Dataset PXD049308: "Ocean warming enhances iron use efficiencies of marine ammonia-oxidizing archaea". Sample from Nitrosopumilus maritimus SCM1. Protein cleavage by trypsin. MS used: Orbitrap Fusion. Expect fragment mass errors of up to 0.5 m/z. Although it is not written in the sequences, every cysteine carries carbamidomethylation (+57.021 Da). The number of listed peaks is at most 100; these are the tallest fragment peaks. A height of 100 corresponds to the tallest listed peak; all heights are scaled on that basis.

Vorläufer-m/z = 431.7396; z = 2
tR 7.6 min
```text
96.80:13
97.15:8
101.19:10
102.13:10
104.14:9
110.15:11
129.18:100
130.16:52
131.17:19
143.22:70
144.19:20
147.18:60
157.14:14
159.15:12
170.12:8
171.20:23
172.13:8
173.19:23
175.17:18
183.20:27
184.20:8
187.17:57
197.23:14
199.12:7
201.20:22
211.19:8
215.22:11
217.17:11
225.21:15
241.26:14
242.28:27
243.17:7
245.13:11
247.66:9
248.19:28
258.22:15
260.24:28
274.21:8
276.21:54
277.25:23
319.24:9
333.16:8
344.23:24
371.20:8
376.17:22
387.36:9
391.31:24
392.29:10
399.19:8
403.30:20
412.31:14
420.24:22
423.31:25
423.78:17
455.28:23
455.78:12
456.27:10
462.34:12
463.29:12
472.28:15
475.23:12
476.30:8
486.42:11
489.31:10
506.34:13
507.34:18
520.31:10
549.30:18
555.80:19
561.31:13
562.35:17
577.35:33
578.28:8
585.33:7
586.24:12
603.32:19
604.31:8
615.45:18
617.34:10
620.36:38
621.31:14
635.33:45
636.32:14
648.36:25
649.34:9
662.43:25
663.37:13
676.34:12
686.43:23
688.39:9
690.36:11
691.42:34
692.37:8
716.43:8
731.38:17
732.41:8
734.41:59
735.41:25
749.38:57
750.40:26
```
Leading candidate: KVEDMIK
Confidence in the match: 0.99
Molecular formula: C37H67N9O12S
Theoretical neutral mass: 861.4630 Da
Error: +1.9 ppm
Backbone bonds with an ion: 6 of 6
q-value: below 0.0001
Source protein: Hemerythrin-like domain-containing protein (Nmar_1353, A9A2L0)
Location: 161-167
Order not fixed by the main ion series: none
Annotated peaks: 129.18: y1-H2O, 147.18: y1, 734.41: y6, 635.33: y5, 260.24: y2, 735.41: y6 isotope, 391.31: y3, 455.28: b4-NH3, 603.32: b5, 472.28: b4, 636.32: y5 isotope, 506.34: y4, 617.34: y5-H2O, 101.19: a1, 489.31: y4-NH3, 104.14: Imm-M, 716.43: b6, 604.31: b5 isotope, 211.19: b2-NH3, 585.33: b5-H2O